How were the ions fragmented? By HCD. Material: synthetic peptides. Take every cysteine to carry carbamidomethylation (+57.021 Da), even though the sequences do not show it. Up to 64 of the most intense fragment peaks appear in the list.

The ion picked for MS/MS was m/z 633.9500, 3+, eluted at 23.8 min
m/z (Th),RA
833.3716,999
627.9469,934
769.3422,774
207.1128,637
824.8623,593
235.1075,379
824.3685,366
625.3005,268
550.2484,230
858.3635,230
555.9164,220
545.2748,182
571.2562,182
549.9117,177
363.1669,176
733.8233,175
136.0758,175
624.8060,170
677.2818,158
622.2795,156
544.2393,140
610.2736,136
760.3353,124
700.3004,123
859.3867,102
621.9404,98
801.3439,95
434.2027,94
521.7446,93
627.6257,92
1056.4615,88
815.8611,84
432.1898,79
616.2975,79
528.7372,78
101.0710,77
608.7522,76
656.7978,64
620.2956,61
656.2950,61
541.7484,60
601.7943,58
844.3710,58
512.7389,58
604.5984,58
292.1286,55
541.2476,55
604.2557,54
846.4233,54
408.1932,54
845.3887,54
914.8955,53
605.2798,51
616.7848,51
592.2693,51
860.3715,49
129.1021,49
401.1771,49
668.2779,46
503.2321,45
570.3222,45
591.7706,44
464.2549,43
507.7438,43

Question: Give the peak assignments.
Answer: 408.1932 y3 +TCK | 571.2562 y4 +Y | 700.3004 y5 +E | 801.3439 y6 +T | 401.1771 y6²⁺ | 858.3635 y7 +G | 1056.4615 y9 +PT | 528.7372 y9²⁺ | 608.7522 y10²⁺ +C | 677.2818 y11²⁺ +H | 733.8233 y12²⁺ +L | 769.3422 y13²⁺ +A | 833.3716 y14²⁺ +Q | 555.9164 y14³⁺ | 914.8955 y15²⁺ +Y | 610.2736 y15³⁺ | 235.1075 b2 +AY | 363.1669 b3 +Q | 434.2027 b4 +A | 844.3710 b7 +LHC | 521.7446 b9²⁺ +PT | 550.2484 b10²⁺ +G | 129.1021 y1-H2O | 668.2779 y11-H2O²⁺ | 760.3353 y13-H2O²⁺ | 824.3685 y14-H2O²⁺ | 824.8623 y14-NH3²⁺ | 512.7389 b9-H2O²⁺ | 541.2476 b10-H2O²⁺ | 541.7484 b10-NH3²⁺ | 591.7706 b11-H2O²⁺ | 592.2693 b11-NH3²⁺ | 656.2950 b12-H2O²⁺ | 207.1128 a2 | 627.9469 p-H2O³⁺ | 292.1286 int YQ | 101.0710 immonium Q | 136.0758 immonium Y | 656.7978 b12-H2O²⁺+i

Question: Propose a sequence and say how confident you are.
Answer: AYQALHCPTGTEYTCK
Conf.: 99%